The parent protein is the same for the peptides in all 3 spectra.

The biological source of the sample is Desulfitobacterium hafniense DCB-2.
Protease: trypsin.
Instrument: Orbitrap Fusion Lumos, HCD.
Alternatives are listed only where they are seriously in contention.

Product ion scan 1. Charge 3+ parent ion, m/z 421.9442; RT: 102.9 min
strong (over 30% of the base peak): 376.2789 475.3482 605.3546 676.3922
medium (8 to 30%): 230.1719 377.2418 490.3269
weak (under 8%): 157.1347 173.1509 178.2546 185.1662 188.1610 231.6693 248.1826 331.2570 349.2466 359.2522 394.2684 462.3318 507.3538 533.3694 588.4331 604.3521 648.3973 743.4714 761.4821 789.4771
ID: [+229.1629]-FIDALVK[+229.1629] (99%)
Assigned peaks:
- 376.2789: y1
- 475.3482: y2
- 588.4331: y3
- 377.2418: b1
- 490.3269: b2
- 605.3546: b3
- 676.3922: b4
- 789.4771: b5
- 359.2522: y1-NH3
- 349.2466: a1
- 462.3318: a2
- 648.3973: a4
- 761.4821: a5
- 230.1719: intact tag

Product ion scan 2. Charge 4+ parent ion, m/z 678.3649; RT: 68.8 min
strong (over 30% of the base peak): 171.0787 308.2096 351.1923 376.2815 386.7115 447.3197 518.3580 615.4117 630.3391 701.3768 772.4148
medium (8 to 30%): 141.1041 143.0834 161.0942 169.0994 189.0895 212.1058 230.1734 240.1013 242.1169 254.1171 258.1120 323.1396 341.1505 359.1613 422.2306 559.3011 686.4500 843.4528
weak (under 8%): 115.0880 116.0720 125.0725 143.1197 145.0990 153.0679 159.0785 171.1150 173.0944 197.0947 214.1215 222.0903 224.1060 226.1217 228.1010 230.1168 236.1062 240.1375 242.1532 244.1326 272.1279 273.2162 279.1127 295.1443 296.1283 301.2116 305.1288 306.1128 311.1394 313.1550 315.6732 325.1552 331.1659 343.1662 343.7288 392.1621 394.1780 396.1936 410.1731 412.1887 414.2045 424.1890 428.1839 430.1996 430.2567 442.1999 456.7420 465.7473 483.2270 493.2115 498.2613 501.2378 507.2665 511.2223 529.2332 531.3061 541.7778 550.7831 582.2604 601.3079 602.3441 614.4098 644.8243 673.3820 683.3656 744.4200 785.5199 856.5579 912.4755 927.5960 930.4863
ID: [+229.1629]-AEEAAAASTSTSTSTSTAAVAPAAK[+229.1629] (99%)
Assigned peaks:
- 376.2815: y1
- 447.3197: y2
- 518.3580: y3
- 615.4117: y4
- 308.2096: y4(2+)
- 686.4500: y5
- 343.7288: y5(2+)
- 785.5199: y6
- 856.5579: y7
- 927.5960: y8
- 301.2116: b1
- 430.2567: b2
- 559.3011: b3
- 630.3391: b4
- 701.3768: b5
- 772.4148: b6
- 843.4528: b7
- 930.4863: b8
- 683.3656: b5-H2O
- 912.4755: b8-H2O
- 273.2162: a1
- 531.3061: a3
- 602.3441: a4
- 673.3820: a5
- 744.4200: a6
- 115.0880: int AA-CO
- 141.1041: int AP-CO
- 143.0834: int AA
- 143.1197: int AV-CO
- 145.0990: int TA-CO
- 159.0785: int AS
- 161.0942: int ST-CO
- 169.0994: int AP
- 171.0787: int ST-H2O
- 171.1150: int AV
- 173.0944: int TA
- 189.0895: int ST
- 212.1058: int AAS-H2O
- 214.1215: int AAA
- 226.1217: int TAA-H2O
- 230.1168: int AAS
- 240.1375: int APA
- 242.1532: int AAV
- 244.1326: int TAA
- 254.1171: int EAA-H2O
- 272.1279: int EAA
- 331.1659: int AAST
- 343.1662: int EAAA
- 230.1734: intact tag

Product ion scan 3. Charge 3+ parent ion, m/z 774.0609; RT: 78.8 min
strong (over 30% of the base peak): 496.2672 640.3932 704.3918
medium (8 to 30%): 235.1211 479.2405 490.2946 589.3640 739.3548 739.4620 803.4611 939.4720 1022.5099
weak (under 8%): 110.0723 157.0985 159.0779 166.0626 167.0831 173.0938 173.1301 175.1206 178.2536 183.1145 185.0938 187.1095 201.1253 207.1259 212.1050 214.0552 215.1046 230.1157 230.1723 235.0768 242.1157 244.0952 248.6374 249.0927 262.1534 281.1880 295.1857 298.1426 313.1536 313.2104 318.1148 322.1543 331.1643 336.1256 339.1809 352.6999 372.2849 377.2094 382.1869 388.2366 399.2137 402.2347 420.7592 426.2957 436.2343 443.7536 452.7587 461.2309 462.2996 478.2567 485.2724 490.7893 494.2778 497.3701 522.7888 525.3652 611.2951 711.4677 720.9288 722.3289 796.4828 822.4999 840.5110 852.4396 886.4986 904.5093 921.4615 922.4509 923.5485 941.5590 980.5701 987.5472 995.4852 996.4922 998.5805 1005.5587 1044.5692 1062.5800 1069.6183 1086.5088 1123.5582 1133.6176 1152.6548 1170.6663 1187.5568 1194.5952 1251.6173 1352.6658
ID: [+229.1629]-M[+15.9949]LVDVTTGATM[+15.9949]SLQDPHSR (99%)
Assigned peaks:
- 175.1206: y1
- 262.1534: y2
- 399.2137: y3
- 496.2672: y4
- 248.6374: y4(2+)
- 611.2951: y5
- 739.3548: y6
- 852.4396: y7
- 939.4720: y8
- 1086.5088: y9
- 1187.5568: y10
- 377.2094: b1
- 490.2946: b2
- 589.3640: b3
- 704.3918: b4
- 803.4611: b5
- 904.5093: b6
- 1005.5587: b7
- 1062.5800: b8
- 1133.6176: b9
- 382.1869: y3-NH3
- 478.2567: y4-H2O
- 479.2405: y4-NH3
- 722.3289: y6-NH3
- 921.4615: y8-H2O
- 922.4509: y8-NH3
- 461.2309: y8-H2O(2+)
- 1022.5099: y9-CH4SO
- 1123.5582: y10-CH4SO
- 1194.5952: y11-CH4SO
- 1251.6173: y12-CH4SO
- 1352.6658: y13-CH4SO
- 426.2957: b2-CH4SO
- 525.3652: b3-CH4SO
- 640.3932: b4-CH4SO
- 739.4620: b5-CH4SO
- 840.5110: b6-CH4SO
- 886.4986: b6-H2O
- 941.5590: b7-CH4SO
- 987.5472: b7-H2O
- 998.5805: b8-CH4SO
- 1044.5692: b8-H2O
- 1069.6183: b9-CH4SO
- 1170.6663: b10-CH4SO
- 462.2996: a2
- 159.0779: int TG
- 173.0938: int AT
- 173.1301: int VT-CO
- 183.1145: int VT-H2O
- 187.1095: int VD-CO
- 201.1253: int VT
- 207.1259: int PH-CO
- 212.1050: int TGA-H2O
- 215.1046: int VD
- 230.1157: int TGA
- 235.0768: int M[+15.9949]S
- 235.1211: int PH
- 244.0952: int QD
- 249.0927: int TM[+15.9949]
- 318.1148: int TM[+15.9949]S-H2O
- 322.1543: int PHS
- 331.1643: int TTGA
- 336.1256: int TM[+15.9949]S
- 110.0723: immonium H
- 230.1723: intact tag

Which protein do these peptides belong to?
Peptidoglycan-binding LysM (Dhaf_2242, B8FSR2).

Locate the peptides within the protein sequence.
AEEAAAASTSTSTSTSTAAVAPAAK (115-139), MLVDVTTGATMSLQDPHSR (300-318), FIDALVK (319-325).

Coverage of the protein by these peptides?
Covered residues: 51/334 (15%).